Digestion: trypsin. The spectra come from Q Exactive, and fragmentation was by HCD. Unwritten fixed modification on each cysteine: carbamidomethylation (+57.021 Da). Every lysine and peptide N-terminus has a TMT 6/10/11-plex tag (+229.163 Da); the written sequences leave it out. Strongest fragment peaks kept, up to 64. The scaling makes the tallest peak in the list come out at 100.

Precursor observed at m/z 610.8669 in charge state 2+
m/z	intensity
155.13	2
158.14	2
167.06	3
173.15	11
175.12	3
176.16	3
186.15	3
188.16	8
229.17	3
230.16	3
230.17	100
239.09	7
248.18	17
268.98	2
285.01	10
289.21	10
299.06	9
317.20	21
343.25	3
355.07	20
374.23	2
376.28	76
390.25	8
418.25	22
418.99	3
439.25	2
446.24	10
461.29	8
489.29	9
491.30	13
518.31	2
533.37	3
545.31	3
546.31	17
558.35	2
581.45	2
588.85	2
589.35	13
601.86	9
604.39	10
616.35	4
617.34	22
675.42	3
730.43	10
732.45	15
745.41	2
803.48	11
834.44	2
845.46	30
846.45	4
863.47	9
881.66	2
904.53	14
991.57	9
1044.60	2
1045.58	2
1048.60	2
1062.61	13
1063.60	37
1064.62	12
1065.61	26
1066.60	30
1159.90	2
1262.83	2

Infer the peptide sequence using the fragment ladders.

Precursor m/z 610.8669 at 2+ works out to 1219.719 Da neutral mass.

The y series is read from the C-terminus and starts from water plus a proton (19.018):
y1 376.28: +357.26 = K(+229.16)
y2 491.30: +115.02 = D
y3 604.39: +113.09 = L/I
y4 675.42: +71.03 = A
y5 732.45: +57.03 = G
y6 803.48: +71.03 = A
y7 904.53: +101.05 = T
From: last y ion; to: whole peptide (MH+); difference: 316.20 = S with the terminal +229.16

We read the b series from the N-terminus, starting from a proton (1.007):
b1 317.20: +316.19 = S with the terminal +229.16
b2 418.25: +101.05 = T
b3 489.29: +71.04 = A
b4 546.31: +57.02 = G
b5 617.34: +71.03 = A
b6 730.43: +113.09 = L/I
b7 845.46: +115.03 = D
Last b ion to whole peptide (MH+, less water): 357.26 = K(+229.16)

Peptide matched to the spectrum: STAGALDK, computed mass 1219.718 Da. The mass differences alone cannot distinguish L from I.

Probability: 99%
Annotation:
230.17  whole tag
289.21  a1
317.20  b1
376.28  y1
390.25  a2
418.25  b2
461.29  a3
489.29  b3
491.30  y2
518.31  a4
546.31  b4
589.35  a5
601.86  parent-H2O++
604.39  y3
617.34  b5
675.42  y4
730.43  b6
732.45  y5
803.48  y6
845.46  b7
904.53  y7